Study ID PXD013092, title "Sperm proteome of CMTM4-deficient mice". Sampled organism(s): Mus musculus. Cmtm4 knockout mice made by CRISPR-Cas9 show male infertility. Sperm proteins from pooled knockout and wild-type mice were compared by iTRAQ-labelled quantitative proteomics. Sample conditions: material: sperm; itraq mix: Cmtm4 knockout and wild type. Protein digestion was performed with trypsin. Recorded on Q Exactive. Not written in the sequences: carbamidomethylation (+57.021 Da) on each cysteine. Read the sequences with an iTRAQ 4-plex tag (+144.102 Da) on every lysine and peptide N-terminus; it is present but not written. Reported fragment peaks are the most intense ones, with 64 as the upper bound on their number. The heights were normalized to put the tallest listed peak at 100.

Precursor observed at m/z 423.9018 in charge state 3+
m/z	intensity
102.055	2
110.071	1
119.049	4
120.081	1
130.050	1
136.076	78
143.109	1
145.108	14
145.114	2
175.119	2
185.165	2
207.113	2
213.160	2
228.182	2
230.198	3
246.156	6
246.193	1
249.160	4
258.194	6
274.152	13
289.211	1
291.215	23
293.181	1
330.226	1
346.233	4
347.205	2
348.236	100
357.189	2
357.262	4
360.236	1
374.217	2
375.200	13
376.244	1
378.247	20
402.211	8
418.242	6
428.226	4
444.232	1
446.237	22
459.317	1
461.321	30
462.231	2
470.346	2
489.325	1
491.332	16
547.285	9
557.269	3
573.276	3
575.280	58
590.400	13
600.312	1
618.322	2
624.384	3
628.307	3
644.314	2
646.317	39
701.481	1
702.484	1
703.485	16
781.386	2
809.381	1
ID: ETAEAYLGK [99%]
Modifications: only the fixed ones | Chemical formula: C51[13C]6H92N12[15N]2O18 | Monoisotopic mass: 1268.6856 Da | Precursor error: -1.6 ppm | Explained intensity: 76% | Cleavages seen: 8 of 8 | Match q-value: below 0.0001 | Protein match: Endoplasmic reticulum chaperone BiP (Hspa5, P20029) | Protein positions: 156-164 | Protein's organism: Mus musculus | Precursor neutral mass: 1268.684 Da | Stretches of unproven order: none
Marked peaks:
m/z 291.22: y1+
m/z 348.24: y2+
m/z 461.32: y3+
m/z 624.38: y4+
m/z 274.15: b1+
m/z 375.20: b2+
m/z 446.24: b3+
m/z 575.28: b4+
m/z 646.32: b5+
m/z 809.38: b6+
m/z 330.23: y2-H2O+
m/z 357.19: b2-H2O+
m/z 428.23: b3-H2O+
m/z 557.27: b4-H2O+
m/z 628.31: b5-H2O+
m/z 246.16: a1+
m/z 347.21: a2+
m/z 418.24: a3+
m/z 547.29: a4+
m/z 618.32: a5+
m/z 781.39: a6+
m/z 102.06: imm(E)
m/z 136.08: imm(Y)
m/z 145.11: tag ion